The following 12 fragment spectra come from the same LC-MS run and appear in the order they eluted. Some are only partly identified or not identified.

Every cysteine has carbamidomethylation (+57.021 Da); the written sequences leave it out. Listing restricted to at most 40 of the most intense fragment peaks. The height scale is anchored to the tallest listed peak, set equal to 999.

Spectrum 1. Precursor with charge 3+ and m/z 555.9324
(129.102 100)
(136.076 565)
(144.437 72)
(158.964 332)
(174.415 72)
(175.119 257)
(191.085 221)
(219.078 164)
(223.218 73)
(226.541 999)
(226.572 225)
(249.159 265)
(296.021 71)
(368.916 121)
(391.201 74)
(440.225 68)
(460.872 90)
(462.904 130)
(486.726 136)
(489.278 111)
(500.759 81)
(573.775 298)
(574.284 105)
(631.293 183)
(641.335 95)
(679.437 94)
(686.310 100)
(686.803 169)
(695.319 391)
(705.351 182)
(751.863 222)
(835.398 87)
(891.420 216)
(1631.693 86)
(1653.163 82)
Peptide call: YLQDGRTEAAEQER
P(correct): 90%
Other candidates: none
Monoisotopic mass: 1664.7754 Da
Fragment matches:
136.076 → imm Y
175.119 → y1
249.159 → a2
573.775 → y10++
631.293 → y11++
686.310 → y6-NH3
686.803 → y12-NH3++
695.319 → y12++
751.863 → y13++

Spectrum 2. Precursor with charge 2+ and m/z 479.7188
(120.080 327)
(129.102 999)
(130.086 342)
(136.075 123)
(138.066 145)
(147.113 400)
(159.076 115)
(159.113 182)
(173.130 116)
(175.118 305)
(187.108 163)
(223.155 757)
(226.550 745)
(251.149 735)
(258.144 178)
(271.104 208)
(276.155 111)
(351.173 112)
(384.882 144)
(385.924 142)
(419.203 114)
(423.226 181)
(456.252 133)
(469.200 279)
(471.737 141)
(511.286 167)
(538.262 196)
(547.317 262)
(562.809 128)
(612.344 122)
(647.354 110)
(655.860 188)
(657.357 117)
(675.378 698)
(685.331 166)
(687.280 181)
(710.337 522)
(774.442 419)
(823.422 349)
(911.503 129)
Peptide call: ASLAM[Oxidation]PTHD
P(correct): 90%
Other candidates: none
Monoisotopic mass: 957.4226 Da
Fragment matches:
159.076 → b2
271.104 → y2
469.200 → y4
687.280 → y6

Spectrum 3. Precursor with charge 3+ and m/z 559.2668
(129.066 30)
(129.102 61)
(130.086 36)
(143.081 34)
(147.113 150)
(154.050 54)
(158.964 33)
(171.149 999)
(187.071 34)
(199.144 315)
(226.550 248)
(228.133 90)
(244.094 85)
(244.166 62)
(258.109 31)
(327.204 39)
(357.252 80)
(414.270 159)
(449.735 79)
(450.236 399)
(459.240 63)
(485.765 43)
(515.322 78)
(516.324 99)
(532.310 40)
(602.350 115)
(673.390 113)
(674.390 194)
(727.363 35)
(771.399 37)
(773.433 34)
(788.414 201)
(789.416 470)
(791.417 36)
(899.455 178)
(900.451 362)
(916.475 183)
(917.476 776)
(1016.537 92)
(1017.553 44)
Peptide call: SM[Oxidation]GAEVDPTDDKAVPK
P(correct): 90%
Other candidates: none
Monoisotopic mass: 1674.7771 Da
Fragment matches:
129.102 → y1-H2O
130.086 → y1-NH3
147.113 → y1
244.166 → y2
414.270 → y4
485.765 → y9++
Probable co-eluting peptide: VVQDASTGPLK (2+, m/z 557.81): b2 199.144, b3 327.204, y3 357.252, y5 515.322, y6 602.350, y7 673.390, y8 788.414, y9 916.475

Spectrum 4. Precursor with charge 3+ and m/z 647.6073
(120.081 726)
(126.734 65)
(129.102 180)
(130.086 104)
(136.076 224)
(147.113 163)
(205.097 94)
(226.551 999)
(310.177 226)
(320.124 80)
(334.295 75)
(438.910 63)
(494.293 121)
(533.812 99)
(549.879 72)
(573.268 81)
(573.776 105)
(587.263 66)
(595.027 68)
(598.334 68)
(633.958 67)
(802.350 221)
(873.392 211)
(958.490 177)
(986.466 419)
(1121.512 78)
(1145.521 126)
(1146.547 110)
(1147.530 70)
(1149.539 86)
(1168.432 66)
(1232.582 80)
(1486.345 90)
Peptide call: FGDEEMSPEEEKEEQK
P(correct): 90%
Other candidates: none
Monoisotopic mass: 1939.7993 Da
Fragment matches:
120.081 → imm F
129.102 → y1-H2O
130.086 → y1-NH3
147.113 → y1
205.097 → b2
320.124 → b3
573.268 → y9++
802.350 → y13-H2O++
1145.521 → y9

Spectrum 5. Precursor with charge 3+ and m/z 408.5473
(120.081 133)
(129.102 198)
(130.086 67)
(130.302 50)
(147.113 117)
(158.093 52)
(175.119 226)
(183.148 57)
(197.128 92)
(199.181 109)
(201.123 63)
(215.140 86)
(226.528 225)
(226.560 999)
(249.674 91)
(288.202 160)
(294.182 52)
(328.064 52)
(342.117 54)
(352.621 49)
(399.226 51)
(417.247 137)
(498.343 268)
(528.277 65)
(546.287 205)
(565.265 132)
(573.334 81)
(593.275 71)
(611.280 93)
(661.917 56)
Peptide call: KYSDALEELR
P(correct): 99%
Other candidates: none
Monoisotopic mass: 1222.6194 Da
Fragment matches:
158.093 → y1-NH3
175.119 → y1
288.202 → y2
417.247 → y3
528.277 → y4-H2O
546.287 → y4
565.265 → b5

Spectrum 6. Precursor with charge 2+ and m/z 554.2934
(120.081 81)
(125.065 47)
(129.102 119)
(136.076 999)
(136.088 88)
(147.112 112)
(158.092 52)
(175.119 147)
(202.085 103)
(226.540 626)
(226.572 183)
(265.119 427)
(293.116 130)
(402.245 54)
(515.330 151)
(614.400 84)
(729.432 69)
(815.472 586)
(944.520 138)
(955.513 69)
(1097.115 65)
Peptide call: YESNVLNIR
P(correct): 99%
Other candidates: none
Monoisotopic mass: 1106.5720 Da
Fragment matches:
136.076 → imm Y
158.092 → y1-NH3
175.119 → y1
265.119 → a2
293.116 → b2
402.245 → y3
515.330 → y4
614.400 → y5
815.472 → y7
944.520 → y8

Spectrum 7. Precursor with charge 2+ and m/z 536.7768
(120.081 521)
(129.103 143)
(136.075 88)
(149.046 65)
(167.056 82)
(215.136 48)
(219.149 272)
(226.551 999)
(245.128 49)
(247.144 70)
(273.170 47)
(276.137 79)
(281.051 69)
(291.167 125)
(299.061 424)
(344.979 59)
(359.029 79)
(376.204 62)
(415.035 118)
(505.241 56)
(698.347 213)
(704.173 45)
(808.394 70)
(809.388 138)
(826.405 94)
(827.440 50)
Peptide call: VFQYPFSGK
P(correct): 90%
Other candidates: none
Monoisotopic mass: 1071.5389 Da
Fragment matches:
120.081 → imm F
129.103 → y1-H2O
136.075 → imm Y
219.149 → a2
247.144 → b2
291.167 → y3
698.347 → y6
808.394 → y7-H2O
809.388 → y7-NH3
826.405 → y7

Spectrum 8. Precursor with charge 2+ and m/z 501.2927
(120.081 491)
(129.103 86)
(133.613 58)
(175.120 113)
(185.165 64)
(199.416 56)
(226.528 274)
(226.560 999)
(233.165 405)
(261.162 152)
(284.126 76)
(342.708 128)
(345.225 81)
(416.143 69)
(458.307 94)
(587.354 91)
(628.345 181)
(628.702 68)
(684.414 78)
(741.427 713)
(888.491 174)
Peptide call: IFGPEILGR
P(correct): 99%
Other candidates: none
Monoisotopic mass: 1000.5706 Da
Fragment matches:
120.081 → imm F
175.120 → y1
233.165 → a2
261.162 → b2
284.126 → GPE internal
342.708 → y6++
345.225 → y3
458.307 → y4
587.354 → y5
684.414 → y6
741.427 → y7
888.491 → y8

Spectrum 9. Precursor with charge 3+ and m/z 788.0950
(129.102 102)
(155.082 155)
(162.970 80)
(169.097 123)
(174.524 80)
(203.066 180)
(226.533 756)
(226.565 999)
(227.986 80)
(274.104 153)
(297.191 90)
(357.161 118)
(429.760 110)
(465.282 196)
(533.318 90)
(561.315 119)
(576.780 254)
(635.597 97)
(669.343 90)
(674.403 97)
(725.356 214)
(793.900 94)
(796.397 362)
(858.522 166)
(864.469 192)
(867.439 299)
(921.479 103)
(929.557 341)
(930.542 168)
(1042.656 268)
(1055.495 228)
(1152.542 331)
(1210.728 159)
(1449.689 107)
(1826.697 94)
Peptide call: APVAVVHLAALPAPGMAASSTQFR
P(correct): 90%
Other candidates: none
Monoisotopic mass: 2361.2627 Da
Fragment matches:
155.082 → PG internal
169.097 → b2
357.161 → APGM internal
429.760 → b9++
465.282 → b10++
576.780 → y11++
674.403 → b7
725.356 → y6
796.397 → y7
858.522 → b9
867.439 → y8
929.557 → b10
1042.656 → b11
1055.495 → y10
1152.542 → y11
1210.728 → b13

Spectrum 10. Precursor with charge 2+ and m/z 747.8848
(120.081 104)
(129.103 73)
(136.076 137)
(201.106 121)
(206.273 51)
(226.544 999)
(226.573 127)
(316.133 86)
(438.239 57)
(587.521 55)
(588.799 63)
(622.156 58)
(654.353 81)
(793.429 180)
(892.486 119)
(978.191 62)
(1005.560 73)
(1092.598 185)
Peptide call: SSPMSLVLQNSFGK
P(correct): 90%
Other candidates: none
Monoisotopic mass: 1493.7548 Da
Fragment matches:
120.081 → imm F
129.103 → y1-H2O
316.133 → SPM internal
438.239 → y4
793.429 → y7
892.486 → y8
1005.560 → y9
1092.598 → y10

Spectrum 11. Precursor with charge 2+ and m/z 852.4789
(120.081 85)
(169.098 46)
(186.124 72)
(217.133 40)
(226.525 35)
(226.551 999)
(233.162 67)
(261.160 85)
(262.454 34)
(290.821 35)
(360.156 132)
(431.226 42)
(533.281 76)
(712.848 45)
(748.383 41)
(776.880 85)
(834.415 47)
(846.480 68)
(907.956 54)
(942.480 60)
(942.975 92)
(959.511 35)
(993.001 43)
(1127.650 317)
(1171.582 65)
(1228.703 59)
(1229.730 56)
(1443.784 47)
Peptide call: FISQTPAILNYLAPR
P(correct): 45%
Other candidates: FLSQTPAILNYLAPR (45%)
I/L variants: identical fragment masses.
Fragment matches (top candidate):
120.081 → imm F
233.162 → a2
261.160 → b2
846.480 → y7
1127.650 → y10
1228.703 → y11
1443.784 → y13

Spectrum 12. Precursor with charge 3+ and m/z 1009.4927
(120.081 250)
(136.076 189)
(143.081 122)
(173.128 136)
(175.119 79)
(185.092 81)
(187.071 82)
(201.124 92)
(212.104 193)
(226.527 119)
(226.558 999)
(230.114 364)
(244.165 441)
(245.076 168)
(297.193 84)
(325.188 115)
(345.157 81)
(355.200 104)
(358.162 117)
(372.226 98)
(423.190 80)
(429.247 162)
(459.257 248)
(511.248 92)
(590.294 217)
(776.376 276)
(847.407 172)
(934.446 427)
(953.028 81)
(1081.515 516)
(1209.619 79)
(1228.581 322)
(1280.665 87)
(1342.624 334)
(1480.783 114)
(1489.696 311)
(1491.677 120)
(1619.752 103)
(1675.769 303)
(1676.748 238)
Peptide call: EDIFYDTLGTDYISLALTTAHAADPNAK
P(correct): 60%
Other candidates: none
Fragment matches:
120.081 → imm F
136.076 → imm Y
201.124 → y2-NH3
245.076 → b2
358.162 → b3
429.247 → y4
1209.619 → y12
1280.665 → y13
1480.783 → y15

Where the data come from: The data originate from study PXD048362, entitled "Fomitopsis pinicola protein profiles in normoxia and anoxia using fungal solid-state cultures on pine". Sample origin: Fomitopsis pinicola. The digestion used trypsin. Tandem mass spectra were obtained on Orbitrap Exploris 480.